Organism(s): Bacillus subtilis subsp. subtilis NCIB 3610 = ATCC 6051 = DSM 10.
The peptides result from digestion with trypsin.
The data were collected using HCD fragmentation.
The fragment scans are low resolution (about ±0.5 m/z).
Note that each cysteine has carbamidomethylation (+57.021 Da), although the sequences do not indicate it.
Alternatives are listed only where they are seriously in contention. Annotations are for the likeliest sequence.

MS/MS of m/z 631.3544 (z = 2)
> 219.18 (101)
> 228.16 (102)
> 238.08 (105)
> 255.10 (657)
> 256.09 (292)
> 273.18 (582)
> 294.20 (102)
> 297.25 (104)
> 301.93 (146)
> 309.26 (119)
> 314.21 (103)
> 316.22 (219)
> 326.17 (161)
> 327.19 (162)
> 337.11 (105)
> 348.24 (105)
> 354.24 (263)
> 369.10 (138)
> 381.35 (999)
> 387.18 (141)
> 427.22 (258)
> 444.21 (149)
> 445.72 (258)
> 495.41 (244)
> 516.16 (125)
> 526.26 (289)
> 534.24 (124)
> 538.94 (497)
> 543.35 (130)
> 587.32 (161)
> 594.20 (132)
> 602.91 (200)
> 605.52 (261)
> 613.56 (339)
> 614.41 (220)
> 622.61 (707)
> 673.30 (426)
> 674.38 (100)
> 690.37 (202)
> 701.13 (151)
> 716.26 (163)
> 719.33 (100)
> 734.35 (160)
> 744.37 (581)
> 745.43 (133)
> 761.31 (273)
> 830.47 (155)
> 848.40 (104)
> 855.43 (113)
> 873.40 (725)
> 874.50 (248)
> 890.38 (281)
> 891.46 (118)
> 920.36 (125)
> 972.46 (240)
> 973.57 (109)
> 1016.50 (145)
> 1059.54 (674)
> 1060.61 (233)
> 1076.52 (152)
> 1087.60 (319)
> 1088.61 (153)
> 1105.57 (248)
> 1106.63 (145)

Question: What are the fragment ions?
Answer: 255.10 is b3-H2O, 273.18 is b3, 314.21 is y2-NH3, 354.24 is b4-H2O, 381.35 is y6++, 427.22 is y3-NH3, 444.21 is y3, 445.72 is y7++, 495.41 is y8++, 526.26 is y4-NH3, 538.94 is y9++, 543.35 is y4, 602.91 is y10++, 622.61 is precursor-H2O++, 690.37 is y5, 719.33 is b7, 761.31 is y6, 890.38 is y7, 891.46 is y7 isotope, 972.46 is y8-NH3, 973.57 is y8-NH3 isotope, 1076.52 is y9, 1087.60 is b10, 1088.61 is b10 isotope

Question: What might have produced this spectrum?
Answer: GQSVEAFVLRR 99%